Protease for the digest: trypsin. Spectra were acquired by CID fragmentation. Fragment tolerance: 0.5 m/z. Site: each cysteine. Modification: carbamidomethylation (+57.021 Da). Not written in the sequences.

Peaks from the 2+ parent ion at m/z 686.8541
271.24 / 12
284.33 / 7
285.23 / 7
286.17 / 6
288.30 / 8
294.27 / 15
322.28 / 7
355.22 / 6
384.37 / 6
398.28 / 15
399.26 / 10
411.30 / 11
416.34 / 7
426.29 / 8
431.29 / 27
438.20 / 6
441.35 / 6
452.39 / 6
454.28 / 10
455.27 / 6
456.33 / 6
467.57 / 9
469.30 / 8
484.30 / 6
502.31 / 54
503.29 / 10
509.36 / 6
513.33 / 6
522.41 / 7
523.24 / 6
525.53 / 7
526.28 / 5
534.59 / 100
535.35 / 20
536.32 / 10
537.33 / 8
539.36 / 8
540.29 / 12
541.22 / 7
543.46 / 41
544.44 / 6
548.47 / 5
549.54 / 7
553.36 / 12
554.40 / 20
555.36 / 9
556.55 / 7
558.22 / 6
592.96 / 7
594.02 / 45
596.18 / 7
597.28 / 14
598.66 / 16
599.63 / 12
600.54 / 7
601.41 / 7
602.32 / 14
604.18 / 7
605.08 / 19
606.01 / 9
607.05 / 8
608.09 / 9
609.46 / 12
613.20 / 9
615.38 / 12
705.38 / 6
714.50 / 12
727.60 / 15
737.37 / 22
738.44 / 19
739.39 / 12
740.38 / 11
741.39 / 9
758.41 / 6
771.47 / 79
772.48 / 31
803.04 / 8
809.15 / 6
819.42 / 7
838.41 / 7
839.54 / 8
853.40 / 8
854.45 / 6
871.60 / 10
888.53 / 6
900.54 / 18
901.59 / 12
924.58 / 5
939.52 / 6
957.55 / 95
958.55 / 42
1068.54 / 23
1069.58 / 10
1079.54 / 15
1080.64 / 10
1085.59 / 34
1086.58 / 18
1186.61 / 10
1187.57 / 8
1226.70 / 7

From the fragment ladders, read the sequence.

At charge 2+, a precursor m/z of 686.8541 gives a neutral mass of 1371.694 Da.

y-ion ladder, read starting at the C-terminus, from H2O plus a proton (19.018):
y2 294.27: +275.25 = a gap that fits C(+57.02) + D, or F + K/Q, or K/Q + M(+15.99) (order open)
y3 431.29: +137.02 = H
y4 502.31: +71.02 = A
y5 615.38: +113.07 = L/I
y6 714.50: +99.12 = V
y7 771.47: +56.97 = G
y8 900.54: +129.07 = E
y9 957.55: +57.01 = G
y10 1085.59: +128.04 = K/Q
y11 1186.61: +101.02 = T
Interval from the last y ion to the full peptide (MH+): 186.09 = W

b series, read from the N-terminus, starting from a proton (1.007):
b2 288.30: +287.29 = a gap that fits M + R, or T + W (order open)
b3 416.34: +128.04 = K/Q
b ion 602.32: +185.98 = a gap that fits W, or A + D, or E + G, or S + V (order open)
b ion 758.41: +156.09 = a gap that fits R, or G + V (order open)
b ion 871.60: +113.19 = L/I
b ion 1079.54: +207.94 = a gap that fits A + H (order open)
b ion 1226.70: +147.16 = F
Taking water and the last b ion from MH+ leaves 127.99 = K/Q

With a calculated mass of 1371.694 Da, WTQGEGVIAHFK is the matched peptide. These steps cannot tell L from I or K from Q.

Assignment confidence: 99%
Ions assigned:
ion	m/z
y9	957.55
y7	771.47
y4	502.31
y11 2+	594.02
y9 iso1	958.55
y10 2+	543.46
y10	1085.59
y7 iso1	772.48
y3	431.29
y10-NH3	1068.54
y10 iso1	1086.58
y8	900.54
b10	1079.54
y2	294.27
b3-H2O	398.28
b5	602.32
y6	714.50
y5	615.38
y8 iso1	901.59
y10-NH3 iso1	1069.58
b10 iso1	1080.64
y4 iso1	503.29
y11	1186.61
b8	871.60
b8-H2O	853.40
b2	288.30
y11 iso1	1187.57
b3	416.34
b11	1226.70
b4-NH3	456.33
y4-H2O	484.30
b7	758.41
y9-H2O	939.52
b9-H2O	924.58